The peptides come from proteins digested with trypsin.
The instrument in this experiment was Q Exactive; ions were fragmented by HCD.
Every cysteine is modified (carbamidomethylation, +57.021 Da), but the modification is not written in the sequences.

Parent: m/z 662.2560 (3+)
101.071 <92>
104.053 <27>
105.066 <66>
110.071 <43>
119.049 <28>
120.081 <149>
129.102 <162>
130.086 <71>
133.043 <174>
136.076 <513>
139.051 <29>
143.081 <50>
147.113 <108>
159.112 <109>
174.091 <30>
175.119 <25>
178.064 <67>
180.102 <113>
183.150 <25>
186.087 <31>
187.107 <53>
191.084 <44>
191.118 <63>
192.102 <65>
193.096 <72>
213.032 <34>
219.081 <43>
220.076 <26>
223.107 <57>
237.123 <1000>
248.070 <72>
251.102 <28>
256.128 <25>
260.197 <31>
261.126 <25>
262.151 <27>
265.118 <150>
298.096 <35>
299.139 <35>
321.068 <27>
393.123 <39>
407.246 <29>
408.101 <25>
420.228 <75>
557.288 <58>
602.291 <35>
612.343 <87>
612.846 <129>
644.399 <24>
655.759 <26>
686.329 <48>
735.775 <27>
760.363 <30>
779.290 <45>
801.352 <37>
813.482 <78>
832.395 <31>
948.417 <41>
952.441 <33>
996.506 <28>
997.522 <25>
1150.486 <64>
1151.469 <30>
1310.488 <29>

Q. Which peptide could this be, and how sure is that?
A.
1. TYYSCCSDFDEHCLK (prob. 99%)

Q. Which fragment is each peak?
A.
237.123	a2+
136.076	Y immonium
133.043	C(cam) immonium
129.102	y1-H2O+
265.118	b2+
120.081	F immonium
147.113	y1+
420.228	y3+
248.070	int. SC
130.086	y1-NH3+
1150.486	y9+
557.288	y4+
223.107	int. YS-CO
686.329	y5+
779.290	y12++
110.071	H immonium
948.417	y7+
801.352	y6+
298.096	int. HC
260.197	y2+
251.102	int. YS
735.775	y11++
321.068	int. CC
655.759	y10++
220.076	int. SC-CO
408.101	int. SCC